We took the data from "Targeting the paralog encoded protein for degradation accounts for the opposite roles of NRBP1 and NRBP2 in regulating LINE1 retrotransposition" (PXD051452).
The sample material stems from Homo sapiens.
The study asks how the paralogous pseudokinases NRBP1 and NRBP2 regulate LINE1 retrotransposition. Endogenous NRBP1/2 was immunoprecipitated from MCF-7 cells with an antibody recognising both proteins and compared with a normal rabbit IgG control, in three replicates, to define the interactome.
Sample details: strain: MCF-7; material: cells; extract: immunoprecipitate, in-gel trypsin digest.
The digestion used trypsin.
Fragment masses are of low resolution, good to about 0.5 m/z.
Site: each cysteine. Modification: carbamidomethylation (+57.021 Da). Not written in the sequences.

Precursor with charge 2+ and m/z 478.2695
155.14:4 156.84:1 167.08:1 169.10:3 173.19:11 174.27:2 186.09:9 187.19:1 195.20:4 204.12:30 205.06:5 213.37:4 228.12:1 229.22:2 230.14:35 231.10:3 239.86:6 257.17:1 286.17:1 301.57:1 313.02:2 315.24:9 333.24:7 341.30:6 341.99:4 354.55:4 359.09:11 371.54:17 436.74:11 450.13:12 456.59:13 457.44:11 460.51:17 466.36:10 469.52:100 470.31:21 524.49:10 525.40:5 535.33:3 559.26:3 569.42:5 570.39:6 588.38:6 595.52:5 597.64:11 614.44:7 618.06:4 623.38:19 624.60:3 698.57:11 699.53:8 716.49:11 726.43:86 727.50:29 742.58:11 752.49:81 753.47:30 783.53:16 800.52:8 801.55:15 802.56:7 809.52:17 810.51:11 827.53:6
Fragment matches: 186.09 y2-H2O; 204.12 y2; 315.24 y3-H2O; 333.24 y3; 436.74 y8++; 469.52 precursor-H2O++; 524.49 b5; 525.40 b5 M+1; 570.39 y5-H2O; 588.38 y5; 595.52 a6; 623.38 b6; 716.49 y6; 752.49 b7; 753.47 b7 M+1; 809.52 b8; 810.51 b8 M+1
Sequences that fit:
1. (+26)-GGVQRVEGK	probable, 85%
Modified residues: an acetaldehyde adduct on the N-terminus; Explained intensity: 45%; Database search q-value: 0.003; Organism: Homo sapiens